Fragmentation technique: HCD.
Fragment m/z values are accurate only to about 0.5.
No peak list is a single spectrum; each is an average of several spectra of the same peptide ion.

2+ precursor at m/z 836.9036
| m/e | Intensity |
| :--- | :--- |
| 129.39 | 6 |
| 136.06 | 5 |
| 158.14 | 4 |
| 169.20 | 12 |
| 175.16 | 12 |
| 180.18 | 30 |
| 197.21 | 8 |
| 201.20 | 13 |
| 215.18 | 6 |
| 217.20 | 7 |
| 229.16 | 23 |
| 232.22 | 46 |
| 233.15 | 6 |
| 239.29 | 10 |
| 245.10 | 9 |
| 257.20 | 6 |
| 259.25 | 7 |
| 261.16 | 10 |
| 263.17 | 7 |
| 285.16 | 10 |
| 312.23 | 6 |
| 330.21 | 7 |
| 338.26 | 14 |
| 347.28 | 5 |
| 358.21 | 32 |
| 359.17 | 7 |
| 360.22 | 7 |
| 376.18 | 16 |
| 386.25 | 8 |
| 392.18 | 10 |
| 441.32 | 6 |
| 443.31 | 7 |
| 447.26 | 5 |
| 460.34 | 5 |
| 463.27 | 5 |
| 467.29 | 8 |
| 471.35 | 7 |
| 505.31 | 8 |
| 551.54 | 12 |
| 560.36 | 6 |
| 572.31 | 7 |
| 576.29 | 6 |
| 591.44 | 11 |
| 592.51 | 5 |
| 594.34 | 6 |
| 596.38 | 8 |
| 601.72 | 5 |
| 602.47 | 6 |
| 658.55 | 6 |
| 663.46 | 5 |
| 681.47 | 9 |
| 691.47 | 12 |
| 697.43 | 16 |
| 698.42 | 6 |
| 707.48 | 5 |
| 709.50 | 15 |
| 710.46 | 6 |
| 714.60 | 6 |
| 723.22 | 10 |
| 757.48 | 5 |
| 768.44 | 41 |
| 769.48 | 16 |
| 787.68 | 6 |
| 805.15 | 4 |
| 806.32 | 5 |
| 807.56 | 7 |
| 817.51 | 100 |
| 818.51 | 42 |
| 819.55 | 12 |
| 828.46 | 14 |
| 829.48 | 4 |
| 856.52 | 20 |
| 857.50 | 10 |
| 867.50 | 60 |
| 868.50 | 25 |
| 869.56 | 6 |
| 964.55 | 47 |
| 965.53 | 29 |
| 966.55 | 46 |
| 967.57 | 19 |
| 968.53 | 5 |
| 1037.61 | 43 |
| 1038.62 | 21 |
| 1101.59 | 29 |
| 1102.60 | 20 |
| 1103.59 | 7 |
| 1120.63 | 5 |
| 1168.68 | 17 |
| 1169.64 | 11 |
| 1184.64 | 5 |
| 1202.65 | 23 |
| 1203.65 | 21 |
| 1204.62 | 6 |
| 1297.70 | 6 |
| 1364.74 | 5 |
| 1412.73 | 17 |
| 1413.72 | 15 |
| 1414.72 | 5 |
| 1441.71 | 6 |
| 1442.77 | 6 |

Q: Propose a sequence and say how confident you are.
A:
1. VEEITHFPEMLDGR: 99%

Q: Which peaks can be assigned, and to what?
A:
158.14	y1-NH3
175.16	y1
201.20	a2
215.18	y2-NH3
229.16	b2
232.22	y2
347.28	y3
358.21	b3
359.17	b3+i
460.34	y4
471.35	b4
551.54	y9(2+)
572.31	b5
591.44	y5
592.51	y5+i
658.55	y11(2+)
681.47	a6
691.47	b6-H2O
709.50	b6
710.46	b6+i
723.22	y12(2+)
817.51	y7
818.51	y7+i
856.52	b7
857.50	b7+i
964.55	y8
965.53	y8+i
1101.59	y9
1102.60	y9+i
1184.64	y10-H2O
1202.65	y10
1203.65	y10+i
1297.70	y11-H2O
1441.71	b12
1442.77	b12+i

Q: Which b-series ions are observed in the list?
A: b2, b3, b4, b5, b6, b7 and b12.

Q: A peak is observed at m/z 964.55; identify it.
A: What appears at m/z 964.55 is y8, namely the last 8 residues (FPEMLDGR), charge 1+.